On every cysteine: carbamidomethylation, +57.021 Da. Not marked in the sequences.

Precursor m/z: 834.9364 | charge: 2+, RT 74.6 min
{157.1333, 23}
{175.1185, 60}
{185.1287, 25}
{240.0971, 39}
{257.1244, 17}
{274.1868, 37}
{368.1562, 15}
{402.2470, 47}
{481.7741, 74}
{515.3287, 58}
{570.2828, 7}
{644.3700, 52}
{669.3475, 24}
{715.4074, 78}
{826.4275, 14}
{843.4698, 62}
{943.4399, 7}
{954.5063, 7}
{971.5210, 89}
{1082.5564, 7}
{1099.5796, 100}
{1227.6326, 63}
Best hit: IAEQQQQQAELQVR
ID confidence: near certain
Formula: C69H117N23O25
Monoisotopic mass: 1667.8591 Da
Precursor mass error: -0.5 ppm
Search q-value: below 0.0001
Protein: Nuclease SbcCD subunit C (sbcC, Q88LB1)
Location: 328-341
Protein's organism: Pseudomonas putida
Observed mass: 1667.858 Da
Order not shown by the fragments: I1-A2, E3-Q4
Peak labels:
1099.5796 y9
971.5210 y8
715.4074 y6
1227.6326 y10
843.4698 y7
175.1185 y1
515.3287 y4
644.3700 y5
402.2470 y3
274.1868 y2
185.1287 b2
669.3475 y11-H2O^2
157.1333 a2
257.1244 int. QQ
826.4275 p-NH3^2
570.2828 b5
1082.5564 y9-NH3
954.5063 y8-NH3

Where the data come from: Sample organism: Pseudomonas putida KT2440. enzyme=trypsin. For these measurements the instrument was LTQ Orbitrap XL.